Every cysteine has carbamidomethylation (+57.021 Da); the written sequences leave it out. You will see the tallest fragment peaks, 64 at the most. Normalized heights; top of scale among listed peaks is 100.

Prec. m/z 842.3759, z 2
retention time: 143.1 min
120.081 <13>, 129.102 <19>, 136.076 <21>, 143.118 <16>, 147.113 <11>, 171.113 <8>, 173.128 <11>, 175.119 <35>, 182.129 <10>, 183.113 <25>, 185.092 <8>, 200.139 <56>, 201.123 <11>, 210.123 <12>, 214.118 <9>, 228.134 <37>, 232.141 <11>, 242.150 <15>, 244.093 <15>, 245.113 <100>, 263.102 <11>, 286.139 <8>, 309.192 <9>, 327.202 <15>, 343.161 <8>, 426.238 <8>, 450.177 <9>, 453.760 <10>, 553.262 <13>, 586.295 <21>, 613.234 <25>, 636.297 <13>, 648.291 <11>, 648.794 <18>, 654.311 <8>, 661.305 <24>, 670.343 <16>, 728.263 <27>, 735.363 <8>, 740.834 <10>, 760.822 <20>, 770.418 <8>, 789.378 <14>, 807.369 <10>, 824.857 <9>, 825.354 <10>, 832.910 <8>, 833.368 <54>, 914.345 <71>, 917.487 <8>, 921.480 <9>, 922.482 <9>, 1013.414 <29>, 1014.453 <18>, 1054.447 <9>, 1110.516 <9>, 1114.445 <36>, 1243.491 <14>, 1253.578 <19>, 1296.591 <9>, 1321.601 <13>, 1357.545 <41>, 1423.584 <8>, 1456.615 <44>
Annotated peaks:
m/z 914.345: y6
m/z 200.139: a2
m/z 833.368: p-H2O++
m/z 1456.615: y11
m/z 1357.545: y10
m/z 228.134: b2
m/z 175.119: y1
m/z 1013.414: y7
m/z 728.263: y5
m/z 183.113: int(TV-H2O)
m/z 613.234: y4
m/z 136.076: imm. Y
m/z 327.202: b3
m/z 244.093: int(NE)
m/z 553.262: b5-NH3
m/z 210.123: b2-H2O
m/z 173.128: int(TV-CO)
m/z 201.123: int(TV)
m/z 214.118: int(VN)
m/z 309.192: b3-H2O
m/z 450.177: y3
m/z 343.161: int(VNE)
m/z 654.311: b6-NH3
Matches: {"QVVNETVWDYCDR": "99%"}
Modifications: only the fixed ones | Formula: C72H106N20O25S | Calculated mass: 1682.7359 Da | Precursor error: +0.8 ppm | Matched intensity: 49% | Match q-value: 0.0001 | Neutral mass: 1682.737 Da

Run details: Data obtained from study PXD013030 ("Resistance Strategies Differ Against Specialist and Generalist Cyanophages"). Recorded for this sample: organism: Synechococcus; treatment: cyanophage infection. Enzyme: trypsin. MS/MS on Q Exactive, fragmentation by HCD.